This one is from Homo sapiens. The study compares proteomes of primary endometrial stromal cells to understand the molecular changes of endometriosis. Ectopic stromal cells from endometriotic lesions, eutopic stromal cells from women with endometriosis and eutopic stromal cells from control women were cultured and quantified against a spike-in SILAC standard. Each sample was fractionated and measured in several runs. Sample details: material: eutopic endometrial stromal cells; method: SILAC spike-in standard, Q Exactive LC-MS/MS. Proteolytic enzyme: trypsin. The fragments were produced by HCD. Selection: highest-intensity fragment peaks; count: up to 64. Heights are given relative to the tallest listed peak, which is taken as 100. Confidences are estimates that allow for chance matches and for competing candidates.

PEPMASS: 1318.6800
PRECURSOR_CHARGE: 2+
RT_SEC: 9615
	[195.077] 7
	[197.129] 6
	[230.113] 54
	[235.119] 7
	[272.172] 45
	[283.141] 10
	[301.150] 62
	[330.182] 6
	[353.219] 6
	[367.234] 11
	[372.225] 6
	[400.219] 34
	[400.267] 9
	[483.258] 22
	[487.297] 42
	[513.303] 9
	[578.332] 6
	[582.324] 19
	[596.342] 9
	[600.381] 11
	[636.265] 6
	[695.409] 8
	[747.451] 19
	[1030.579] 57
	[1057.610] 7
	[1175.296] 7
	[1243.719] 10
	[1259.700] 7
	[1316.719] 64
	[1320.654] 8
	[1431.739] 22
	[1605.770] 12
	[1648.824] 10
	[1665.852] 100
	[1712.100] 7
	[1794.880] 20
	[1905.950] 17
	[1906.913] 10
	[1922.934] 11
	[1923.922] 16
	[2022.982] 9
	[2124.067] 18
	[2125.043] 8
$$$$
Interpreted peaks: {"y2 +PR": 272.172, "y3 +K": 400.267, "y4 +S": 487.297, "y5 +I": 600.381, "y6 +F": 747.451, "y8 +PW": 1030.579, "y10 +TQ": 1259.700, "y11 +G": 1316.719, "y12 +D": 1431.739, "y14 +PH": 1665.852, "y15 +E": 1794.880, "y16 +Q(deam)": 1923.922, "y17 +V": 2022.982, "y18 +T": 2124.067, "b2 +TQ": 230.113, "b3 +A": 301.150, "b4 +V": 400.219, "b5 +L": 513.303, "b12": 1320.654, "y14-NH3": 1648.824, "y16-H2O": 1905.950, "y16-NH3": 1906.913, "b3-H2O": 283.141, "b6-H2O": 596.342, "b7-H2O": 695.409, "a4": 372.225, "PH internal": 235.119}
Candidate peptides:
1. TQAVLTVQ(deam)EPHDGTQPWFISKPR | strong, 95%
PTMs: deamidation on Q8; Elemental formula: C119H182N32O36; Calculated monoisotopic mass: 2635.3395 Da; Bonds covered: 17 of 22; Order taken from the database: T1-Q2, P10-H11, T14-Q15, P16-W17, P22-R23